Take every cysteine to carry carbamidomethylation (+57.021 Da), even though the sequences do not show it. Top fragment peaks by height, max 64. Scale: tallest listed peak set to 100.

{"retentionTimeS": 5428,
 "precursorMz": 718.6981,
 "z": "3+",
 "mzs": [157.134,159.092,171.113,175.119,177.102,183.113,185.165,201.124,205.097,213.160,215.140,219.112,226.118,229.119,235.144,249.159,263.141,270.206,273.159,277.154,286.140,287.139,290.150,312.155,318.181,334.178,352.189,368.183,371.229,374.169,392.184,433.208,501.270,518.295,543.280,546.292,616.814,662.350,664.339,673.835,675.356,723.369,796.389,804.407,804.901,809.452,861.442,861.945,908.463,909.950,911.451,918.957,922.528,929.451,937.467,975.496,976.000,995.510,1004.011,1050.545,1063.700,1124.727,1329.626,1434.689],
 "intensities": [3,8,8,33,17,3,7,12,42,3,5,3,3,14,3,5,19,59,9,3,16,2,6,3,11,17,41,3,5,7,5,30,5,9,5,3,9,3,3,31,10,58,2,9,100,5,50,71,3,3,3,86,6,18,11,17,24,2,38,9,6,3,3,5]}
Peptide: FGLDLYVNFRPCSPLAER, confident
Modifications: only the fixed ones
Elemental formula: C98H148N26O27S
Precursor mass error: -0.2 ppm
Matched intensity: 74%
Bond coverage: 11 of 17
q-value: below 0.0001
Source protein: 3-isopropylmalate dehydrogenase (MXAN_1283, Q1DCT3)
Residues: 94-111
Taxon: Myxococcus xanthus
Fragment ions:
ion	m/z
int(GL)	171.113
y1	175.119
a2	177.102
int(LD-CO)	201.124
b2	205.097
int(LD)	229.119
int(YV-CO)	235.144
int(LY-CO)	249.159
int(YV)	263.141
int(LY)	277.154
int(GLD)	286.140
b3	318.181
int(DLY)	392.184
b4	433.208
a5	518.295
y9++	543.280
b5	546.292
y10++	616.814
y11++	673.835
y12++	723.369
y13-NH3++	796.389
y13++	804.901
y14++	861.442
y14++ isotope	861.945
y15-H2O++	909.950
y15++	918.957
y8	929.451
y16++	975.496
y16++ isotope	976.000
y17++	1004.011
y11-NH3	1329.626

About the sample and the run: Material from Myxococcus xanthus DK 1622 was analysed. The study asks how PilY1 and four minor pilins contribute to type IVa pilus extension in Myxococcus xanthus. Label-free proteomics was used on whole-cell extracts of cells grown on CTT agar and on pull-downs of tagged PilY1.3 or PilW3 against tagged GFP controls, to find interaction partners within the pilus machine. Conditions of this sample: strain: DK1622 derivative. Digestion of the proteins employed trypsin. Data acquired on Q Exactive.